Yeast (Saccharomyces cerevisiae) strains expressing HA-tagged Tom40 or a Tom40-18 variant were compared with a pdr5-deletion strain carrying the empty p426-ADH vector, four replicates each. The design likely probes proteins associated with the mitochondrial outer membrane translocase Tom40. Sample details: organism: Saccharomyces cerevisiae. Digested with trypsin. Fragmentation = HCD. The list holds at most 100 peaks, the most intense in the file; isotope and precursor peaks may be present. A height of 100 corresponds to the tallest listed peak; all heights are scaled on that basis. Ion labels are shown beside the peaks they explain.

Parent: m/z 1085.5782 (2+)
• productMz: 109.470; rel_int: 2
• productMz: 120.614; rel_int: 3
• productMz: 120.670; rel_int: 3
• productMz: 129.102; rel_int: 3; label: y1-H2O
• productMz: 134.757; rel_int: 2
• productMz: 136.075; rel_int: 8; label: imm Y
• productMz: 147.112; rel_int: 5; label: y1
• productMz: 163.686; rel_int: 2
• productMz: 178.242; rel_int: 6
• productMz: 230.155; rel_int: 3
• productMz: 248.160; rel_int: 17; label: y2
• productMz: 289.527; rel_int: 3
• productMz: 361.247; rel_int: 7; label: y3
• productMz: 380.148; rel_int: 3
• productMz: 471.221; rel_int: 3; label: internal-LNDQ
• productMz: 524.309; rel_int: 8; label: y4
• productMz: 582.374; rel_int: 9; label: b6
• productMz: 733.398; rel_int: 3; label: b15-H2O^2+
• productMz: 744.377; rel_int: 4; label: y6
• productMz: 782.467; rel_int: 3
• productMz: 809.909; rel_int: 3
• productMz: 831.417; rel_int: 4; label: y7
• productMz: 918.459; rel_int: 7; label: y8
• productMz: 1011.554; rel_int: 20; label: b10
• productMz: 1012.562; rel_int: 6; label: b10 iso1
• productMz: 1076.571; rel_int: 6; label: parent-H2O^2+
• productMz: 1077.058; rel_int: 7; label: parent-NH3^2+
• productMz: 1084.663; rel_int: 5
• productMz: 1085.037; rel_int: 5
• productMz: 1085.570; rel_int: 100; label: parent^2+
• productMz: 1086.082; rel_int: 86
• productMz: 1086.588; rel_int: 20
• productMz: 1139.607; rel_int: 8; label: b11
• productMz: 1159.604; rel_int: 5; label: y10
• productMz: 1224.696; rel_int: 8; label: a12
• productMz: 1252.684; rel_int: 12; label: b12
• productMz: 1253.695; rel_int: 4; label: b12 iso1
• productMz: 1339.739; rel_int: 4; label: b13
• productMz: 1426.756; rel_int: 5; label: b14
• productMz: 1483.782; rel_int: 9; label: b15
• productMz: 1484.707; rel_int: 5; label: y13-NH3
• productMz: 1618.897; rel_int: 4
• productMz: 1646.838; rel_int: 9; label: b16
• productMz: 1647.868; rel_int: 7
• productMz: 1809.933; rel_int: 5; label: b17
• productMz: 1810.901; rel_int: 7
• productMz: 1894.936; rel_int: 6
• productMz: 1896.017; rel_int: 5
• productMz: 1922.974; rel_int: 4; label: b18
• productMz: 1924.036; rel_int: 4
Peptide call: GRGVLVSLNDQISSGYYITK
Certainty: 99%
Calculated mass: 2169.1430 Da | Error: -0.5 ppm | Share of listed intensity explained: 62% | Cleavages seen: 11 of 19 | Order not fixed by the main ion series: G1-V6, S7-D10